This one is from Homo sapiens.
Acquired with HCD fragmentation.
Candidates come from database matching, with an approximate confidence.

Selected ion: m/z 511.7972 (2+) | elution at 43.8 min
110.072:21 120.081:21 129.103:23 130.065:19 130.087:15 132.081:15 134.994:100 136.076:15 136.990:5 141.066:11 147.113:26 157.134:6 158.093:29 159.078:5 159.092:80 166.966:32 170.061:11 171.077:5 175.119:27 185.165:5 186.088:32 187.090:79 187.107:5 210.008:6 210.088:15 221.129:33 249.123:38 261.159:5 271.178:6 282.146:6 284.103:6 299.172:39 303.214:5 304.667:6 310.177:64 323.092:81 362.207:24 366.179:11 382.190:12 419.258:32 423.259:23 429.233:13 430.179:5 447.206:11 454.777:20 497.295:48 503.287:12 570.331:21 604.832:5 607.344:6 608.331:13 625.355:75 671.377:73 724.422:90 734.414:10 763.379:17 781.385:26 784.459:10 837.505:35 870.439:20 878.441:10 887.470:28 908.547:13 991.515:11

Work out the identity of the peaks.
175.12: y1 +R, 303.21: y2 +K, 497.30: y4 +GH, 625.36: y5 +Q, 724.42: y6 +V, 837.51: y7 +L, 419.26: y7^2, 908.55: y8 +A, 454.78: y8^2, 186.09: b2 +NA, 299.17: b3 +L, 608.33: y5-NH3, 304.67: y5-NH3^2, 282.15: b3-NH3, 158.09: a2, 271.18: a3, 503.29: parent-NH3^2, 110.07: immonium H

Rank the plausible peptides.
NALVQGHKR
Chance of being right: 0.99

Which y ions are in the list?
y1, y2, y4, y5, y6, y7 and y8.